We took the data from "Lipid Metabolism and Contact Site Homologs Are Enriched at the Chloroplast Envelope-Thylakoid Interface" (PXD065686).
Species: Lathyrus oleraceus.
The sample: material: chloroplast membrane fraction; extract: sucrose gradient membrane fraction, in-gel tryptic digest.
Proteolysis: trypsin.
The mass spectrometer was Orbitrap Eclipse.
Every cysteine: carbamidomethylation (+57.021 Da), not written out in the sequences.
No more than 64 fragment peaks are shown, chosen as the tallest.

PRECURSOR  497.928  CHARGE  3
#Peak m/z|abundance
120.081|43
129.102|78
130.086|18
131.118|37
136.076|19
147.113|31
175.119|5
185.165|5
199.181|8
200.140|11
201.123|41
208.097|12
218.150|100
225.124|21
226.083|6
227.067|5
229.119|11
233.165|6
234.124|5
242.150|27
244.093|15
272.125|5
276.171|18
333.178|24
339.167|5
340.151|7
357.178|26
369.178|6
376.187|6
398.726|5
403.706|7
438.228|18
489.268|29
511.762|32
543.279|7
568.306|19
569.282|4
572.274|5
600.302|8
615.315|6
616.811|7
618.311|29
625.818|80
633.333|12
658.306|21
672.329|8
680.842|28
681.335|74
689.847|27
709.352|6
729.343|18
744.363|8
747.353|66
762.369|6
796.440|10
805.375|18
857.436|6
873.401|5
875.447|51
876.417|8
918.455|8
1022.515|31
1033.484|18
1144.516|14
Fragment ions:
147.11  y1
218.15  y2
333.18  y3
489.27  y5
618.31  y6
747.35  y7
875.45  y8
438.23  y8++
1022.52  y9
511.76  y9++
568.31  y10++
625.82  y11++
689.85  y12++
242.15  b2
357.18  b3
129.10  y1-H2O
130.09  y1-NH3
200.14  y2-H2O
201.12  y2-NH3
729.34  y7-H2O
616.81  y11-H2O++
680.84  y12-H2O++
681.34  y12-NH3++
225.12  b2-NH3
339.17  b3-H2O
340.15  b3-NH3
600.30  b5-NH3
857.44  b7-NH3
229.12  DL internal
244.09  QD internal
272.13  GVD internal
276.17  FK internal
376.19  DLF internal
120.08  imm F
ID: LQDLFKEEGVDAK 0.99
Formula: C66H106N16O23 | Theoretical neutral mass: 1490.7617 Da | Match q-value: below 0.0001 | Measured neutral mass: 1490.762 Da | Order taken from the database: G9-V10